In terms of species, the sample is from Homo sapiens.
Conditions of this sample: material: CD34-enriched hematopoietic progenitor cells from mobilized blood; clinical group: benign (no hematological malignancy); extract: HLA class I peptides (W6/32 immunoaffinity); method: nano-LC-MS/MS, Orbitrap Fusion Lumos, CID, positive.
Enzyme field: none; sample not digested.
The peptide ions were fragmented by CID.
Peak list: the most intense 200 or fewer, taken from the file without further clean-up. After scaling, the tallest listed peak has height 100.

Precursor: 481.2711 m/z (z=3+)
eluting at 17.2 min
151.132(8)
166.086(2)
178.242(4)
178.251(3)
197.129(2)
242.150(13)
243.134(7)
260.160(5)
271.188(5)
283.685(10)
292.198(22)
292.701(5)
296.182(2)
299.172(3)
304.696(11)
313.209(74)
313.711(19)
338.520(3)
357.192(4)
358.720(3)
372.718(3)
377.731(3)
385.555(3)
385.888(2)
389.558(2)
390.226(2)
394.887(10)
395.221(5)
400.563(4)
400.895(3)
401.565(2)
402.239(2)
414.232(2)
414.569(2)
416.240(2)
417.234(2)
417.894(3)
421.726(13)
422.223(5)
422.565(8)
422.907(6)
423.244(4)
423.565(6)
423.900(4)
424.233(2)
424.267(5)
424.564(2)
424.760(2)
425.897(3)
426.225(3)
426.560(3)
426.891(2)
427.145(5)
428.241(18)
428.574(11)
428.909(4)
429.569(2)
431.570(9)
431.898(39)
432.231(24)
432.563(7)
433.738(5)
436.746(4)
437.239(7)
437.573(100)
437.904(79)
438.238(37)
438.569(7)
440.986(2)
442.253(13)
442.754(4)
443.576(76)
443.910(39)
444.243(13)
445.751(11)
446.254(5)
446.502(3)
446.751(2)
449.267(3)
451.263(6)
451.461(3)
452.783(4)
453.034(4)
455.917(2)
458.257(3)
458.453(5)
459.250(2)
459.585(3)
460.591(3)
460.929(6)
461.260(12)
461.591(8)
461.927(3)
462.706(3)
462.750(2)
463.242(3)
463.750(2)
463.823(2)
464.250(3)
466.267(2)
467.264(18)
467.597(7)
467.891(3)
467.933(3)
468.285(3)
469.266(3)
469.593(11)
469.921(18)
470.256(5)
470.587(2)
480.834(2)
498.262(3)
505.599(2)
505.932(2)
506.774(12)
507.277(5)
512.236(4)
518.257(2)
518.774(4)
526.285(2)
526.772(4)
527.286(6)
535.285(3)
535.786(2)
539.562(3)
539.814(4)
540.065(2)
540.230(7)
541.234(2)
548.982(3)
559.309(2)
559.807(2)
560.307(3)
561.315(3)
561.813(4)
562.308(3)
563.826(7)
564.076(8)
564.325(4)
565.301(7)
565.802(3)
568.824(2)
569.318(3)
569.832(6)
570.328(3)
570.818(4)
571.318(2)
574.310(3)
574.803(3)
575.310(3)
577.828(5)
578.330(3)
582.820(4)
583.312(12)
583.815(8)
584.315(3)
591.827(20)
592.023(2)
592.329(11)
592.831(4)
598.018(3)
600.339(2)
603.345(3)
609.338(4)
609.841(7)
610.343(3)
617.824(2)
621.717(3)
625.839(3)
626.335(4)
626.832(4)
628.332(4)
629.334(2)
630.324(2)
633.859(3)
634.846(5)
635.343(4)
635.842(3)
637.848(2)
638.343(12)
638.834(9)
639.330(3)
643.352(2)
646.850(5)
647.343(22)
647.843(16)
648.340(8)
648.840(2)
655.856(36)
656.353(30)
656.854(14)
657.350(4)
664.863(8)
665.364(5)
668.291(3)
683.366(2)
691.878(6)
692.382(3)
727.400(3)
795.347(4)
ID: RRRREEEGLQL
Confidence: 50%
Lower-ranked matches: RRRREEEGIQL [50%]
The sequence fits with Ile and with Leu.
Precursor neutral mass: 1440.791 Da
Ions assigned for the leading candidate: 313.209 b2, 655.856 b10^2, 656.353 b10^2+i, 647.343 b10-NH3^2, 591.827 b9^2, 647.843 b10-NH3^2+i, 656.854 b10^2+2i, 242.150 y2-H2O, 442.253 b6^2, 583.312 b9-NH3^2, 506.774 b7^2, 592.329 b9^2+i, 304.696 b4-NH3^2, 583.815 b9-NH3^2+i, 648.340 b10-NH3^2+2i, 243.134 y2-NH3, 565.301 y9^2, 260.160 y2, 646.850 b10-H2O^2, 634.846 y10-NH3^2, 433.738 b6-NH3^2, 507.277 b7^2+i, 592.831 b9^2+2i, 582.820 b9-H2O^2, 526.772 b8-NH3^2, 442.754 b6^2+i, 635.343 y10-NH3^2+i, 657.350 b10^2+3i, 535.285 b8^2, 498.262 b7-NH3^2, 377.731 b5^2, 565.802 y9^2+i, 635.842 y10-NH3^2+2i, 299.172 GLQ internal, 584.315 b9-NH3^2+2i, 648.840 b10-NH3^2+3i, 535.786 b8^2+i, 643.352 y10^2, 296.182 b2-NH3, 559.309 y5